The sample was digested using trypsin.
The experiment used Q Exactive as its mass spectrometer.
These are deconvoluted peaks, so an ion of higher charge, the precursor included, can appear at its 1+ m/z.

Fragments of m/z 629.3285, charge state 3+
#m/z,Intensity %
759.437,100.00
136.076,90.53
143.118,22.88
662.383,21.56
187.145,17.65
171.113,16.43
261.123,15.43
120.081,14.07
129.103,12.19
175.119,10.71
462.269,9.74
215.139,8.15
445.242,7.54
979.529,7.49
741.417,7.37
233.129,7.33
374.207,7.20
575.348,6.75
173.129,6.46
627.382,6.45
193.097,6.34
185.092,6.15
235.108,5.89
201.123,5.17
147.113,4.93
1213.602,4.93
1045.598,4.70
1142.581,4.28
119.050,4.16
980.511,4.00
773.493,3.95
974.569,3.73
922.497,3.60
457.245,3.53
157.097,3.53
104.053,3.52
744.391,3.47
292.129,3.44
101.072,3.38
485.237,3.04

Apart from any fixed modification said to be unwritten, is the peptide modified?
No modification to report.

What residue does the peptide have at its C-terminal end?
Arginine, i.e. R.

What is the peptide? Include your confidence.
AVEPYIAYGYPSLSTVR
Confidence: 99%
Close rivals: none found

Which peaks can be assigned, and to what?
759.437 y7; 136.076 immonium Y; 143.118 a2; 662.383 y6; 171.113 b2; 261.123 internal-PY; 175.119 y1; 462.269 y4; 445.242 y4-NH3; 979.529 y9; 741.417 y7-H2O; 233.129 internal-PY-CO; 374.207 internal-PYI; 575.348 y5; 173.129 internal-SL-CO; 185.092 internal-PS; 235.108 internal-AY; 201.123 internal-SL; 1213.602 y11; 1142.581 y10; 922.497 y8; 157.097 internal-PS-CO; 744.391 b7; 292.129 internal-AYG

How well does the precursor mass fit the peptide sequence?
Calc. m/z 629.3280, error +0.8 ppm.

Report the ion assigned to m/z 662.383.
The ion observed at m/z 662.383 is y6. It represents the last 6 residues (SLSTVR), charge 1+.

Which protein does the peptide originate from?
60S ribosomal protein L7, putative (Tb07.43M14.130, Q57V35), residues 144 to 160; it is shared, with other genes numbering 1.

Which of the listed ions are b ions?
b2 and b7.